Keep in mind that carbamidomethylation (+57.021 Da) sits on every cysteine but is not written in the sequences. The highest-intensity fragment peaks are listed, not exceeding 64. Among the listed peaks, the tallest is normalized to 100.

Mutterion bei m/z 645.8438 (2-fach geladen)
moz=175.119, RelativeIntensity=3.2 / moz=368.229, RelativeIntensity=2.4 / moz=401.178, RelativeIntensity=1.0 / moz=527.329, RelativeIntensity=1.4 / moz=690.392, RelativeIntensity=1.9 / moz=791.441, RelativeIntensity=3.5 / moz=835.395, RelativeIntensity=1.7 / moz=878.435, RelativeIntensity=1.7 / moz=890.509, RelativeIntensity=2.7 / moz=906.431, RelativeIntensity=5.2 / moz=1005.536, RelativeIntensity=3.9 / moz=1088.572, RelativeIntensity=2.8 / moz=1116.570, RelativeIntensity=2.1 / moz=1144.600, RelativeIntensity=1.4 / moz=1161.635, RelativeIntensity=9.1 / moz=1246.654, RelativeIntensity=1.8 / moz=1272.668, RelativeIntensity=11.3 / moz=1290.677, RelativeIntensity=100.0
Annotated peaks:
ion	m/z
y1 +R	175.119
y5	527.329
y6 +Y	690.392
y7 +T	791.441
y8 +V	890.509
y9 +D	1005.536
y10 +R	1161.635
b3 +ERD	401.178
b7	835.395
b8 +A	906.431
b10 +PL	1116.570
y3-NH3	368.229
y10-NH3	1144.600
a8	878.435
a10	1088.572
precursor	1290.677
Peptide matches:
* ERDVTYAAPLR (confident, 99%)
Formula: C56H91N17O18
Precursor error: +0.2 ppm
Bond coverage: 9 of 10
Measured neutral mass: 1289.673 Da

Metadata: The proteins were cleaved with trypsin. Spectrometer: Orbitrap Exploris 480.